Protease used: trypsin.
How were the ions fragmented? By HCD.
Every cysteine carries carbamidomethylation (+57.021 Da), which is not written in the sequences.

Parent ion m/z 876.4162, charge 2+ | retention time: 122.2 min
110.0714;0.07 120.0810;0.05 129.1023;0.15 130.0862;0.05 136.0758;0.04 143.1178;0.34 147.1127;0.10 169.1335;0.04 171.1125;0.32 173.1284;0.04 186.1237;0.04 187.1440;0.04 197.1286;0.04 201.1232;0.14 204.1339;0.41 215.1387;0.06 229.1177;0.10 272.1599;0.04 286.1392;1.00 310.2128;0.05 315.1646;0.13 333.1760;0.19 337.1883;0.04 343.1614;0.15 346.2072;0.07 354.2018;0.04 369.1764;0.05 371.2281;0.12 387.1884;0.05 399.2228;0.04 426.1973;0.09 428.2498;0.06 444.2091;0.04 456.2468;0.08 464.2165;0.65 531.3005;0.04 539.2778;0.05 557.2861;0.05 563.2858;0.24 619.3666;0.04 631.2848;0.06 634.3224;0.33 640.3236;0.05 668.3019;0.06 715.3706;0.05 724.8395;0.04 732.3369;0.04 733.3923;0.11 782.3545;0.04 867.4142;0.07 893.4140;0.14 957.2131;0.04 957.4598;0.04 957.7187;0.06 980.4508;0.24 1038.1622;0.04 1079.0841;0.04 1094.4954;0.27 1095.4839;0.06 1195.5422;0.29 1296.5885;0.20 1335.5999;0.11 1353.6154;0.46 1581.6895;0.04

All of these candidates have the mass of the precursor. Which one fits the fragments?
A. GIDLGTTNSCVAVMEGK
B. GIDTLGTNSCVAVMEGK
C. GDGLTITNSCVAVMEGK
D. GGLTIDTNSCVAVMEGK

Answer: A

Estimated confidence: 99%
Annotation: 286.1392 b3+, 464.2165 y4+, 1353.6154 y13+, 204.1339 y2+, 143.1178 a2+, 634.3224 y6+, 171.1125 b2+, 1195.5422 y11+, 1094.4954 y10+, 980.4508 y9+, 563.2858 y5+, 1296.5885 y12+, 333.1760 y3+, 129.1023 y1-H2O+, 893.4140 y8+, 201.1232 internal ID-CO, 315.1646 y3-H2O+, 371.2281 a4+, 733.3923 y7+, 1335.5999 y13-H2O+, 147.1127 y1+, 229.1177 internal ID, 456.2468 b5+, 867.4142 p-H2O++, 428.2498 a5+, 668.3019 y13-H2O++, 130.0862 y1-NH3+, 387.1884 internal DLGT, 539.2778 b6-H2O+, 640.3236 b7-H2O+, 557.2861 b6+, 272.1599 internal LGT, 186.1237 y2-H2O+, 724.8395 y14-H2O++, 399.2228 b4+, 782.3545 y15-H2O++